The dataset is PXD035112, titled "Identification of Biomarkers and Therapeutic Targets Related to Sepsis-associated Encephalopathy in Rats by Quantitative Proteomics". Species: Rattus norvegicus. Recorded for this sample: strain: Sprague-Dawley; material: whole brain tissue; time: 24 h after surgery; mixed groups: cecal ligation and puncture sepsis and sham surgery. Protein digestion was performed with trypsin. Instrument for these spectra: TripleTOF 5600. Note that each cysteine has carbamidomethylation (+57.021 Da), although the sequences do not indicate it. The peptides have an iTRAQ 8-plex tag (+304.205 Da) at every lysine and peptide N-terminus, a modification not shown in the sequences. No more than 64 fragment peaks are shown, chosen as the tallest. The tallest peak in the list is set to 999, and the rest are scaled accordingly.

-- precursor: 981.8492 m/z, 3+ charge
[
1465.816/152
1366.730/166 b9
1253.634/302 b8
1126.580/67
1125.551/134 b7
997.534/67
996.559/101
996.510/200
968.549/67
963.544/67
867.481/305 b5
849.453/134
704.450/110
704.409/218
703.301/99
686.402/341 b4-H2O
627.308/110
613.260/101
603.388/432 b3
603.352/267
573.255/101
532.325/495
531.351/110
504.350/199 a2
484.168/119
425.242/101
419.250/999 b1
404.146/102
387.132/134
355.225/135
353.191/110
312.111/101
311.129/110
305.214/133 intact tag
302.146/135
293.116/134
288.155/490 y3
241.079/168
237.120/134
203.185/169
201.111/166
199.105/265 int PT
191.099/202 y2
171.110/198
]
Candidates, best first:
1. NIATYEEQLVALFGTNMDIVEPTA	probable, 90%
Modified residues: only the fixed ones | Chemical formula: C124[13C]7H207N30[15N]O43S | Monoisotopic mass: 2942.4890 Da | Error: +12.5 ppm | Intensity explained: 47% | Bonds covered: 8 of 23 | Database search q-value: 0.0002 | From protein: cAMP-dependent protein kinase type II-beta regulatory subunit (Prkar2b, P12369) | Residues: 393-416 | Protein's organism: Rattus norvegicus | Observed mass: 2942.526 Da | Order not shown by the fragments: I2-A3, T4-Y5, V10-E21, T23-A24